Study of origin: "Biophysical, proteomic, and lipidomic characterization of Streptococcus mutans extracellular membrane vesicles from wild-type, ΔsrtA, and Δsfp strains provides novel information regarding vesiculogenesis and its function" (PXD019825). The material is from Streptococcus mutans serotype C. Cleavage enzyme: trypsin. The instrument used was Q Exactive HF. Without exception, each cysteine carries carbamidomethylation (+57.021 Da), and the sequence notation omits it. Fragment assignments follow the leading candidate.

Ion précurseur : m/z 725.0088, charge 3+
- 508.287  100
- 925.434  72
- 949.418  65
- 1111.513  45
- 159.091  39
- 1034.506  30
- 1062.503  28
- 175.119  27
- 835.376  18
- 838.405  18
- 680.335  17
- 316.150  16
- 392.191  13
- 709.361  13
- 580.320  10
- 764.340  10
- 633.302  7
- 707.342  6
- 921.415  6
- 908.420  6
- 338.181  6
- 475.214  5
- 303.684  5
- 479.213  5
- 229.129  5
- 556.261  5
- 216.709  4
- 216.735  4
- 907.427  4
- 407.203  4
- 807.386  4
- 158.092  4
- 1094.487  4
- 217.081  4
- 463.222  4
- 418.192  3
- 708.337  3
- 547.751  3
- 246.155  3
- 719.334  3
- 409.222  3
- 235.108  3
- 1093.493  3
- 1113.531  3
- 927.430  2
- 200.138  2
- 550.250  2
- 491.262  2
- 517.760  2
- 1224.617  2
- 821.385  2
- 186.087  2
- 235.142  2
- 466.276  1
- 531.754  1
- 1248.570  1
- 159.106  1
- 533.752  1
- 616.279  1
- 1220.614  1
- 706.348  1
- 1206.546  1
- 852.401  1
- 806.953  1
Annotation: 175.119 = y1+ +R, 338.181 = y2+ +Y, 466.276 = y3+ +K, 580.320 = y4+ +N, 709.361 = y5+ +E, 838.405 = y6+ +E, 925.434 = y7+ +S, 463.222 = y7++, 1111.513 = y8+ +W, 556.261 = y8++, 407.203 = b3+ +YSR, 633.302 = b5+ +PE, 764.340 = b6+ +M, 835.376 = b7+ +A, 418.192 = b7++, 949.418 = b8+ +N, 475.214 = b8++, 1062.503 = b9+ +I, 531.754 = b9++, 1248.570 = b10+ +W, 158.092 = y1-NH3+, 821.385 = y6-NH3+, 907.427 = y7-H2O+, 1094.487 = y8-NH3+, 547.751 = y8-NH3++, 807.386 = a7+, 1034.506 = a9+, 719.334 = parent-NH3+++, 186.087 = int(AN), 217.081 = int(SE), 159.091 = immonium W
Sequences that fit:
- YSRPEMANIWSEENKYR	very strong, 99%
PTMs: none | Explained intensity: 66% | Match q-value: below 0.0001 | Protein: Adenylosuccinate lyase (purB, P72478) | Protein's organism: Streptococcus mutans | Measured neutral mass: 2172.005 Da | Residues whose order the peaks leave open: Y1-R3, P4-E5